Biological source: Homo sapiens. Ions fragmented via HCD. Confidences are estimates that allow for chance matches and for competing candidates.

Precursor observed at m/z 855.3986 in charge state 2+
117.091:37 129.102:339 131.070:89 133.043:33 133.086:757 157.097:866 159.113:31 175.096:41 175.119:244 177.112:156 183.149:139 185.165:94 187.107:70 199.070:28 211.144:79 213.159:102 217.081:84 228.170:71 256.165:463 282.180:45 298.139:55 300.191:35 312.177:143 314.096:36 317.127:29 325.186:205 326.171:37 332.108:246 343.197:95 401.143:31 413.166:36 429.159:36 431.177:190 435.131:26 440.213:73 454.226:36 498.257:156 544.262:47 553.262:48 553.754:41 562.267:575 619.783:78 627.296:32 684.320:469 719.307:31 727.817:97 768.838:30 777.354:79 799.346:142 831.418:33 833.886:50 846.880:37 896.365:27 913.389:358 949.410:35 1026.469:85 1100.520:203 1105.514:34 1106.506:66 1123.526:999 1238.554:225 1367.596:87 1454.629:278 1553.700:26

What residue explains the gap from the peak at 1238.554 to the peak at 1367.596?
Observed 129.042, residue mass 129.043, matched to glutamate (E).

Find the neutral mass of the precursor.
Evaluating 2 × (m/z − 1.00728) gives 1708.783 Da.

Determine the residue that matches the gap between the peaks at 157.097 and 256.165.
The distance between the peaks is 99.068, which fits the residue mass of valine (V), 99.068.

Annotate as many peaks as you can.
175.119 → y1
312.177 → y2
498.257 → y3
627.296 → y4
799.346 → y6
913.389 → y7
1123.526 → y9
562.267 → y9(2+)
1238.554 → y10
619.783 → y10(2+)
1367.596 → y11
1454.629 → y12
727.817 → y12(2+)
1553.700 → y13
777.354 → y13(2+)
157.097 → b1
256.165 → b2
343.197 → b3
684.320 → b6
1026.469 → b9
896.365 → y7-NH3
1105.514 → y9-H2O
1106.506 → y9-NH3
553.262 → y9-H2O(2+)
553.754 → y9-NH3(2+)
719.307 → y12-NH3(2+)
768.838 → y13-NH3(2+)
325.186 → b3-H2O
454.226 → b4-H2O
129.102 → a1
228.170 → a2
846.880 → prec-NH3(2+)
159.113 → internal VS-CO
183.149 → internal PI-CO
187.107 → internal VS
199.070 → internal SE-H2O
211.144 → internal PI
217.081 → internal SE
314.096 → internal SED-H2O
326.171 → internal DPI
332.108 → internal SED
429.159 → internal SEDP
431.177 → internal VSED
440.213 → internal DPIN

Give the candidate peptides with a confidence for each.
[Carbamyl]-LVSEDPINDGEWHR
Chance of being right: 99%

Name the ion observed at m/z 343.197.
The signal at m/z 343.197 corresponds to b3, namely the first 3 residues (LVS), charge 1+.